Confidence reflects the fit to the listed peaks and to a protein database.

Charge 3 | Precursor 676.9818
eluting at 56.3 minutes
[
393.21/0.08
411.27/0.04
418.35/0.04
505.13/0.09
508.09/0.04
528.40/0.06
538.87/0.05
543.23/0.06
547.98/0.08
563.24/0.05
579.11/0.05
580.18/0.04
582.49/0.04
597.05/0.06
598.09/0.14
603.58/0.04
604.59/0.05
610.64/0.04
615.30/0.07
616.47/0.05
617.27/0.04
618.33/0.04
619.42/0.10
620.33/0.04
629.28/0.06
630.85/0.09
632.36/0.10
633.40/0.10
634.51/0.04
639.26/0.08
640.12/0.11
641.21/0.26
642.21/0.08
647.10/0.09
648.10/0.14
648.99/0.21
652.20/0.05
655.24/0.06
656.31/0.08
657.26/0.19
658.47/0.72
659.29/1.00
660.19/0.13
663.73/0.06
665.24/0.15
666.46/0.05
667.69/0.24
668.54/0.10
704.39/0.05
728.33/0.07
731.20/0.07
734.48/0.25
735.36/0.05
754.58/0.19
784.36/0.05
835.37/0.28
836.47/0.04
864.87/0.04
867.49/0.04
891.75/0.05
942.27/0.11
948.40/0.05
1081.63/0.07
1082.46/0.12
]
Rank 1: SNGTTLEYSQITDADNATK
Chance of being right: 90%
PTMs: none
Elemental formula: C83H133N23O36
Monoisotopic mass: 2027.9284 Da
Explained intensity: 17%
Bond coverage: 7 of 18
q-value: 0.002
Organism: Borreliella burgdorferi
Precursor neutral mass: 2027.924 Da
Order not fixed by the main ion series: S1-Y8, A14-T18
Fragment ions: 619.42 = y6 | 734.48 = y7 +D | 835.37 = y8 +T | 948.40 = y9 +I | 538.87 = y10 2+ +Q | 582.49 = y11 2+ +S | 1081.63 = b10 | 598.09 = b11 2+ +I | 942.27 = b18 2+ | 620.33 = y6 isotope | 735.36 = y7 isotope | 836.47 = y8 isotope

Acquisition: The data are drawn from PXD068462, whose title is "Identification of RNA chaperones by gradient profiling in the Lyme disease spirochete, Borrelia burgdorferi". Species of origin: Borreliella burgdorferi. Sample conditions: run type: fraction series; strain: B31-5A4; material: cell lysate; medium: BSK-II medium; extract: glycerol gradient 10-40% fraction; fraction: fraction 3. Digestion was done with trypsin. Peptides were fragmented with CID and the spectra were recorded on LTQ Orbitrap Velos. Fragment tolerance: 0.5 m/z.